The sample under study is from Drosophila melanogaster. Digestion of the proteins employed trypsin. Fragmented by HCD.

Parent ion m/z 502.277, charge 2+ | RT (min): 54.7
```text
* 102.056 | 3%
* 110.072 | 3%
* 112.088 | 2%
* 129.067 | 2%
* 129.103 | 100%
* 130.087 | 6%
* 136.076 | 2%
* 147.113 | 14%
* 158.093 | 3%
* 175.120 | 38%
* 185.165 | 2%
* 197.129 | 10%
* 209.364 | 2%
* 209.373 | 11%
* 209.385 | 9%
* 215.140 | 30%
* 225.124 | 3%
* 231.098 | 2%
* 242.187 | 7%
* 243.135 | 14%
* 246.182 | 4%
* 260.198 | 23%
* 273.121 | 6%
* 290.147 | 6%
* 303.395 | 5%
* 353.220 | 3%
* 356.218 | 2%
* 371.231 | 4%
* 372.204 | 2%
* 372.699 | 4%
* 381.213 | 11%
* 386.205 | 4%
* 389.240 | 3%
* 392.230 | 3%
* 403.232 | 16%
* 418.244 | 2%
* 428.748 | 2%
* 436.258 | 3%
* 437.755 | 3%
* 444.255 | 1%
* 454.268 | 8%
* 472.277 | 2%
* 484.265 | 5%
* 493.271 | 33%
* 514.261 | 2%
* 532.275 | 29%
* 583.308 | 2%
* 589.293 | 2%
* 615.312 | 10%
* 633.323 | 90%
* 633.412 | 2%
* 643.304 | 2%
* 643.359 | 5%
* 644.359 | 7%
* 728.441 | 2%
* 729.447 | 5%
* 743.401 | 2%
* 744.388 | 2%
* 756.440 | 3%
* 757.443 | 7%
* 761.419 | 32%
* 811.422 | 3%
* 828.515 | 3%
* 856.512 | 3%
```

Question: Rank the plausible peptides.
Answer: {"ELKTELDR": "99%"}

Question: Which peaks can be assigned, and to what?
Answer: y1+ = 175.120 | y2+ = 290.147 | y3+ = 403.232 | y4+ = 532.275 | y5+ = 633.323 | y6+ = 761.419 | y6++ = 381.213 | y7++ = 437.755 | b2+ = 243.135 | b3+ = 371.231 | b4+ = 472.277 | y1-NH3+ = 158.093 | y2-NH3+ = 273.121 | y3-NH3+ = 386.205 | y4-H2O+ = 514.261 | y5-H2O+ = 615.312 | y6-H2O+ = 743.401 | y6-NH3+ = 744.388 | y6-H2O++ = 372.204 | y6-NH3++ = 372.699 | y7-H2O++ = 428.748 | b2-H2O+ = 225.124 | b3-H2O+ = 353.220 | b4-H2O+ = 454.268 | b5-H2O+ = 583.308 | b7-H2O+ = 811.422 | a1+ = 102.056 | a2+ = 215.140 | prec-H2O++ = 493.271 | int(TE) = 231.098 | int(LK) = 242.187 | imm R-NH3 = 112.088

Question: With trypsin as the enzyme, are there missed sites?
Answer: Missed after K3; count 1.